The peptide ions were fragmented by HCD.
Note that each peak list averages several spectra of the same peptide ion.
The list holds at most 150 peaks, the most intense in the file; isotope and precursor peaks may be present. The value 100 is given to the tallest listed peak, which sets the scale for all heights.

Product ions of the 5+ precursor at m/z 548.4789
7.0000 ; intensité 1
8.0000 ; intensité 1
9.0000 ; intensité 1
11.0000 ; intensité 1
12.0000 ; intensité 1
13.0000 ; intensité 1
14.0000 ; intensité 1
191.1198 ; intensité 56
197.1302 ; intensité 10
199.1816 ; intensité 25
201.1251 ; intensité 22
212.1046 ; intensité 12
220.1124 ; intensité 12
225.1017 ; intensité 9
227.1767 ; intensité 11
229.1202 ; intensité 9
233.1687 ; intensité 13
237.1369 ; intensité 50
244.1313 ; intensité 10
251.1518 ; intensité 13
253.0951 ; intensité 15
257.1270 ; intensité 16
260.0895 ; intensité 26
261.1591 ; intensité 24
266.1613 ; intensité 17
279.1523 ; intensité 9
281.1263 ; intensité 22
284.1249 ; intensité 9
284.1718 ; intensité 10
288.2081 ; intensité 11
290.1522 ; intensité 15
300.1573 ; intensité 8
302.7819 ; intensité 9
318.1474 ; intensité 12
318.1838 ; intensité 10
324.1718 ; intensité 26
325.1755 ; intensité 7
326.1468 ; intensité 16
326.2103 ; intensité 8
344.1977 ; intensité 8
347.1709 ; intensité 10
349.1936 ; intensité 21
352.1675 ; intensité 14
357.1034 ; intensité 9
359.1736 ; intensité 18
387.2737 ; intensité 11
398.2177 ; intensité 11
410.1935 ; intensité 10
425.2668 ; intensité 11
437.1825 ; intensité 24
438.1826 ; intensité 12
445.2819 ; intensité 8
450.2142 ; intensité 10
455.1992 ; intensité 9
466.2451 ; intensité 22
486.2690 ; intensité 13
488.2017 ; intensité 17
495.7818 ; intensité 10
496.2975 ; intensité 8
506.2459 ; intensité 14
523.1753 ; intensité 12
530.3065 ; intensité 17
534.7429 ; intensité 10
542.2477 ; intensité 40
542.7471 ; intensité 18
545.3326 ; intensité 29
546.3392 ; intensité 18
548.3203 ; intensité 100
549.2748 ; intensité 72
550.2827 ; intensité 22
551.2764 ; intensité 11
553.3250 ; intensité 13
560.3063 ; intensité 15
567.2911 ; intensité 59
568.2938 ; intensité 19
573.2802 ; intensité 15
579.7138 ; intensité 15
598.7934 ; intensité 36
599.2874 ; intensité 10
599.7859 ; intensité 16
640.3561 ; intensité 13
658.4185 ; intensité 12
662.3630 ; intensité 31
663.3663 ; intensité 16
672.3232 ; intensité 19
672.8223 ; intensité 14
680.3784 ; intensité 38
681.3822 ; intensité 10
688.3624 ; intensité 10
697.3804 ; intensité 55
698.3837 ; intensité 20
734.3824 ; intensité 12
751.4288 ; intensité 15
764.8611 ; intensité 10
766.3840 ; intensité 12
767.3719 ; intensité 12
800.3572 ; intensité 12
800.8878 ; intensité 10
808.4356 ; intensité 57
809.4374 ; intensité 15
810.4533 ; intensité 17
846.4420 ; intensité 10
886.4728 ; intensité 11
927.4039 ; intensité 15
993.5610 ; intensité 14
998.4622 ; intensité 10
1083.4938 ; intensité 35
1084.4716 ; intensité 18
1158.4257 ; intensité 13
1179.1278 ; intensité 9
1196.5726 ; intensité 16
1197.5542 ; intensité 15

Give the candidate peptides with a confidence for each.
VHSAATIAGIAFANAFLGVC[Carbamidomethyl]H[Carbamidomethyl]SMAHK
Confidence in the match: 0.85
Other candidates: VHSAATIAGIAFANAFLGVC[Carbamidomethyl]HSM[Carbamidomethyl]AHK - 0.15
The site of the modification is ambiguous.

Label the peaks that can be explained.
* 284.1718 = y2
* 573.2802 = y5
* 767.3719 = y6
* 927.4039 = y7
* 1083.4938 = y9
* 542.2477 = y9^2
* 1196.5726 = y10
* 598.7934 = y10^2
* 672.3232 = y11^2
* 764.8611 = y13^2
* 237.1369 = b2
* 324.1718 = b3
* 466.2451 = b5
* 567.2911 = b6
* 680.3784 = b7
* 751.4288 = b8
* 808.4356 = b9
* 266.1613 = y2-18
* 455.1992 = y7-18^2
* 662.3630 = b7-18
* 244.1313 = internal-AAT
* 257.1270 = internal-ANA
* 290.1522 = internal-AFA
* 318.1838 = internal-FLG
* 325.1755 = b3+i
* 542.7471 = y9^2+i
* 568.2938 = b6+i
* 599.2874 = y10^2+i
* 663.3663 = b7-18+i
* 672.8223 = y11^2+i
* 681.3822 = b7+i
* 809.4374 = b9+i

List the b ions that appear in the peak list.
b2, b3, b5, b6, b7, b8 and b9.

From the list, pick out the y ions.
y2, y5, y6, y7, y9, y10, y11 and y13.

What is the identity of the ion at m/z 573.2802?
For m/z 573.2802, the assignment is y5: the last 5 residues (SMAHK), charge 1+.